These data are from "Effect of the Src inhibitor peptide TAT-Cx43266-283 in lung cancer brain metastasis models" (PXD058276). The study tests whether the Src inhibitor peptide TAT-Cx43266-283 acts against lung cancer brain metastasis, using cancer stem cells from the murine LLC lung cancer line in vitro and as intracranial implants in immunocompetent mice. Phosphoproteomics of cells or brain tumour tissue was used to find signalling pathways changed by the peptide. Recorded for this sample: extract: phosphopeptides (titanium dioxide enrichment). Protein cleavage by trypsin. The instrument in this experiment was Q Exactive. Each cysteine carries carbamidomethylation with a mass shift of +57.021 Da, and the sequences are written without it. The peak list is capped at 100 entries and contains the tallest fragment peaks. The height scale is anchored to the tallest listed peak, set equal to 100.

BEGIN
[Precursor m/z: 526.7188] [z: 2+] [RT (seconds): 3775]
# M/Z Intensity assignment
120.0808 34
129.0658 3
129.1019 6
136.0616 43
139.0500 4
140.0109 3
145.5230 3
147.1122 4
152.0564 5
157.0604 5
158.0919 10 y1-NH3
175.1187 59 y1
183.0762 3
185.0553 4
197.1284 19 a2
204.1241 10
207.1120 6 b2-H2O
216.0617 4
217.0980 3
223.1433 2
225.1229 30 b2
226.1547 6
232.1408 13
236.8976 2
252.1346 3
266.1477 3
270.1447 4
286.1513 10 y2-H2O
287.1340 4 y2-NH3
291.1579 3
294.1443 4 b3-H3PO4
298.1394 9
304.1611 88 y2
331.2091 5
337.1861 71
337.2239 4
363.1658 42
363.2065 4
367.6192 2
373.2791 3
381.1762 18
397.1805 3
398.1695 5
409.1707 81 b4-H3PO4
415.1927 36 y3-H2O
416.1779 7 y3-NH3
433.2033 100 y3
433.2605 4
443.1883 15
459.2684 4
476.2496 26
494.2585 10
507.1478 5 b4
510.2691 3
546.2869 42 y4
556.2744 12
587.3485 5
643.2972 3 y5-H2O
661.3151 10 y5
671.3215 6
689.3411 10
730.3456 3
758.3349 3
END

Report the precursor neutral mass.
First m/z − 1.00728, then × 2: 1051.423 Da.

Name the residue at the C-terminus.
That is arginine (R).

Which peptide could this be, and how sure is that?
#1 [Gln->pyro-Glu]-QLS[Phospho]DIEER (99%)

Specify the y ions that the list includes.
y1, y2, y3, y4 and y5.